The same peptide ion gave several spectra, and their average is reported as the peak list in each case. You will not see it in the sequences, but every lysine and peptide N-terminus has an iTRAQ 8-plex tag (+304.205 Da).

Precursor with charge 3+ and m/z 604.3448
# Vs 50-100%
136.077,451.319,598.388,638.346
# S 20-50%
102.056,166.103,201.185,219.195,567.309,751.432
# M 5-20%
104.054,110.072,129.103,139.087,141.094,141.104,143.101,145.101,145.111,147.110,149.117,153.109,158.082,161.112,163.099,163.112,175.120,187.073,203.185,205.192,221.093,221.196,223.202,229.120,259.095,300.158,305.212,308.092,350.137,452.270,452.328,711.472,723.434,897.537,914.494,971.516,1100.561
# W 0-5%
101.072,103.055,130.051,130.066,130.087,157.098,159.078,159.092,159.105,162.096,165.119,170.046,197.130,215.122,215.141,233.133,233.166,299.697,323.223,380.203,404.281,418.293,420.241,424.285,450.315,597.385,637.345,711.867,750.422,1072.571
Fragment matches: 102.056 -> E immonium, 136.077 -> Y immonium, 159.078 -> int. N(deam)A-28, 187.073 -> int. N(deam)A, 221.093 -> int. YG, 299.697 -> y2^2, 300.158 -> int. N(deam)AL, 305.212 -> intact tag, 350.137 -> int. YGE, 424.285 -> a1, 451.319 -> y1, 452.328 -> y1 M+1, 567.309 -> b2, 598.388 -> y2, 638.346 -> b3, 711.472 -> y3, 723.434 -> a4, 751.432 -> b4, 897.537 -> y5, 914.494 -> b5, 971.516 -> b6, 1072.571 -> a7, 1100.561 -> b7
Leading candidate: FN(deam)ALYGEIFK (firm, 99%)
Elemental formula: C73[13C]14H131N17[15N]2O22
Calculated monoisotopic mass: 1810.0126 Da
From protein: Tryptophan--tRNA ligase (trpS, P00954)
Organism: Escherichia coli

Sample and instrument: The sample is from Escherichia coli. Fragmentation = HCD.